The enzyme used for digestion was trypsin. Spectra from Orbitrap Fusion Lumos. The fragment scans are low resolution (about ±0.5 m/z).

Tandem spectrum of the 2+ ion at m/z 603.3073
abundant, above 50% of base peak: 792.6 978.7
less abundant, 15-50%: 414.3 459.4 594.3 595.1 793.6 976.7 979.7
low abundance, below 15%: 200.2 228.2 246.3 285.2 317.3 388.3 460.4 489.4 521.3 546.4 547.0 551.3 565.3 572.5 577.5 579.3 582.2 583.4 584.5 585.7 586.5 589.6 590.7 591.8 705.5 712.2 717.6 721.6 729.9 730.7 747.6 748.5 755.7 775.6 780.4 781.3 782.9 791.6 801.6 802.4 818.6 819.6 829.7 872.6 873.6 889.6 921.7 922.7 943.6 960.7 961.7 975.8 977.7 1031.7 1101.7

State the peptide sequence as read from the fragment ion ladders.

A precursor at m/z 603.3073 with charge 2+ means a neutral mass of 1204.600 Da.

With water plus a proton (19.018) as the starting point, the y ladder from the C-terminus reads:
y2 246.3: +227.3 = tentatively A + R, or K/Q + V, or L/I + N, order unknown
y3 317.3: +71.0 = A
y4 388.3: +71.0 = A
y5 459.4: +71.1 = A
y7 792.6: +333.2 = tentatively F + W, or M(+15.99) + W, order unknown
y8 921.7: +129.1 = E
y9 978.7: +57.0 = G
Difference between MH+ and the last y ion: 226.9 = tentatively A + R, or K/Q + V, or L/I + N, order unknown

The b ladder begins at 1.007 (a proton) and is read from the N-terminus:
b2 228.2: +227.2 = tentatively A + R, or K/Q + V, or L/I + N, order unknown
b3 285.2: +57.0 = G
b4 414.3: +129.1 = E
b6 747.6: +333.3 = tentatively F + W, or M(+15.99) + W, order unknown
b7 818.6: +71.0 = A
b8 889.6: +71.0 = A
b10 1031.7: +142.1 = maybe A + A
Delta mass, final b ion to full peptide (MH+ minus water): 155.9 = R

From b 1031.7, y 246.3 and the neutral mass: 71.4 = A

These steps get as far as <gap 227.2>GE<gap 333.3>AAAAR, leaving the gaps open.

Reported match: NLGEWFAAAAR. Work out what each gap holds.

NL accounts for the 227.2 gap (calc. 227.127).
WF accounts for the 333.3 gap (calc. 333.148).
Calculated mass 1204.599 Da; observed 1204.600 Da.

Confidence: 99%
Fragment assignments:
- 246.3: y2
- 317.3: y3
- 388.3: y4
- 459.4: y5
- 792.6: y7
- 921.7: y8
- 978.7: y9
- 228.2: b2
- 285.2: b3
- 414.3: b4
- 747.6: b6
- 818.6: b7
- 889.6: b8
- 1031.7: b10
- 775.6: y7-NH3
- 583.4: b5-NH3
- 730.7: b6-NH3
- 801.6: b7-NH3
- 872.6: b8-NH3
- 943.6: b9-NH3
- 200.2: a2
- 572.5: a5
- 594.3: parent-H2O 2+
- 460.4: y5 isotope
- 584.5: b5-NH3 isotope
- 748.5: b6 isotope
- 793.6: y7 isotope
- 802.4: b7-NH3 isotope
- 819.6: b7 isotope
- 873.6: b8-NH3 isotope
- 922.7: y8 isotope
- 979.7: y9 isotope